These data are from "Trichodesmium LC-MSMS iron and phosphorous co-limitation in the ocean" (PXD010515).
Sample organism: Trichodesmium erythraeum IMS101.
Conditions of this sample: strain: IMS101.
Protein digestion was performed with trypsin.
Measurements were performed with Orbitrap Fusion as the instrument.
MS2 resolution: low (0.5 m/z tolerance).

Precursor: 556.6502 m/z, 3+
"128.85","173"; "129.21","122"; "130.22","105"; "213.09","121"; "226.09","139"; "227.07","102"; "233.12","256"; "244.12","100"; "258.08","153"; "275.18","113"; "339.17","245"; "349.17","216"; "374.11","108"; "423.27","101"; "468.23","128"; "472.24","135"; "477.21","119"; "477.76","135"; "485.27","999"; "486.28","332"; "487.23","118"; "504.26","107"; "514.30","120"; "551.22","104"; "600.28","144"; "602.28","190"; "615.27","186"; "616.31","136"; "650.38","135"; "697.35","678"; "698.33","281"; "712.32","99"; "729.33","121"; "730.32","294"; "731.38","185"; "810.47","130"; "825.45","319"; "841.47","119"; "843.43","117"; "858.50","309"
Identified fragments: y2 +QK (275.18), y4 +PL (485.27), y5 +D (600.28), y6 +P (697.35), y6++ (349.17), y7 +L (810.47), b2 +KP (226.09), b5 +EFL (615.27), b6 +D (730.32), b7 +K (858.50), y2-NH3 (258.08), y4-NH3 (468.23), b6-H2O (712.32), b8-H2O++ (477.21), y6 iso1 (698.33)
First choice: KPEFLDKLPDPLQK
ID confidence: 99%
Bonds covered: 8 of 13
Protein: Glycine amidinotransferase (Tery_3130, Q10ZR4)
Position in protein: 272-285
Organism: Trichodesmium erythraeum